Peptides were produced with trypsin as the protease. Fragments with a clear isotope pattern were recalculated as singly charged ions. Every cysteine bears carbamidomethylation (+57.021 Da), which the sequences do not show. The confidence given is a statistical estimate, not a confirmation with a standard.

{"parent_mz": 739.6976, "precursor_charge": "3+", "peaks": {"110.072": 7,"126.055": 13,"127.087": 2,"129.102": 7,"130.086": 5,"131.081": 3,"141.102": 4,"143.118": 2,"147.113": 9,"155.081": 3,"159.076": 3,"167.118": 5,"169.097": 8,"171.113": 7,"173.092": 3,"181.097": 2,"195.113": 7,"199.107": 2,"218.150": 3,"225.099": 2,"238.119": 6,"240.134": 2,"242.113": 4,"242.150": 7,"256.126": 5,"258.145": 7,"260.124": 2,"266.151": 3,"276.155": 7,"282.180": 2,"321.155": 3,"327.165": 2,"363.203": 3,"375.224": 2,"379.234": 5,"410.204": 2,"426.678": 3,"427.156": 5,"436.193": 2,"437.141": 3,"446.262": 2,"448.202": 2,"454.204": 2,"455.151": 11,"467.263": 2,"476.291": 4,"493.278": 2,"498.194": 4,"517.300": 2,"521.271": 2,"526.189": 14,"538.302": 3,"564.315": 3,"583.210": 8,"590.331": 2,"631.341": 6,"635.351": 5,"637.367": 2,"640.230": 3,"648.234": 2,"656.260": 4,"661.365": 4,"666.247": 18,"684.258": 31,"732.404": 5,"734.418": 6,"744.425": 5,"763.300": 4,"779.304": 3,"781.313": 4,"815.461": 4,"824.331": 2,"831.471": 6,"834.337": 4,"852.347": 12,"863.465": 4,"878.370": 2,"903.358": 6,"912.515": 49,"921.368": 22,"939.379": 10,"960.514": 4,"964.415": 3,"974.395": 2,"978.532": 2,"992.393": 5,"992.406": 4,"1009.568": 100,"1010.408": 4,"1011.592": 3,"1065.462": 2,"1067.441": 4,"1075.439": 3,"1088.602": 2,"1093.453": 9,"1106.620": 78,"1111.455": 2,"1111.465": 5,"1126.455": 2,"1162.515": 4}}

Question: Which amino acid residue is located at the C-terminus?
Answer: K, that is, lysine.

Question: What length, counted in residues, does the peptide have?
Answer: Residue count: 23.

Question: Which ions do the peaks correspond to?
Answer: 147.11 y1 +K; 276.16 y2 +E; 375.22 y3 +V; 446.26 y4 +A; 517.30 y5 +A; 631.34 y6 +N; 744.43 y7 +I; 815.46 y8 +A; 912.52 y9 +P; 1009.57 y10 +P; 1106.62 y11 +P; 455.15 b4; 526.19 b5 +A; 583.21 b6 +G; 684.26 b7 +T; 781.31 b8 +P; 852.35 b9 +A; 426.68 b9++; 939.38 b10 +S; 1010.41 b11 +A; 1111.47 b12 +T; 129.10 y1-H2O; 130.09 y1-NH3; 258.15 y2-H2O; 1088.60 y11-H2O; 437.14 b4-H2O; 666.25 b7-H2O; 763.30 b8-H2O; 834.34 b9-H2O; 921.37 b10-H2O; 992.41 b11-H2O; 1093.45 b12-H2O; 427.16 a4; 498.19 a5; 656.26 a7; 131.08 internal GT-CO; 141.10 internal PA-CO; 143.12 internal AV-CO; 155.08 internal AT-H2O; 159.08 internal GT; 167.12 internal PP-CO; 169.10 internal PA; 171.11 internal AV; 173.09 internal AT; 181.10 internal TP-H2O; 195.11 internal PP; 199.11 internal TP; 225.10 internal SH; 242.11 internal SAT-H2O; 242.15 internal AAV; 260.12 internal SAT; 266.15 internal PPA; 282.18 internal PAI; 327.17 internal AGTP; 363.20 internal PPPA; 379.23 internal PPAI; 467.26 internal PAINA; 493.28 internal PPAIN; 538.30 internal PAINAA; 564.32 internal PPAINA; 590.33 internal PPPAIN; 110.07 imm H

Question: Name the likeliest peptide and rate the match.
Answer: DDSHAGTPASATPPPAINAAVEK (prob. 99%)

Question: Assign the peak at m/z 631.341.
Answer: The peak at m/z 631.341 comes from y6, that is, the last 6 residues (NAAVEK), charge 1+.

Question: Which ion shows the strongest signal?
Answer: The ion observed at m/z 1009.568 is y10. It represents the last 10 residues (PPAINAAVEK), charge 1+.

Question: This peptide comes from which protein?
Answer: Coronin (LOC118275221, A0A9R0EXD6, Spodoptera frugiperda), residues 499 to 521; it is shared, with other genes numbering 1.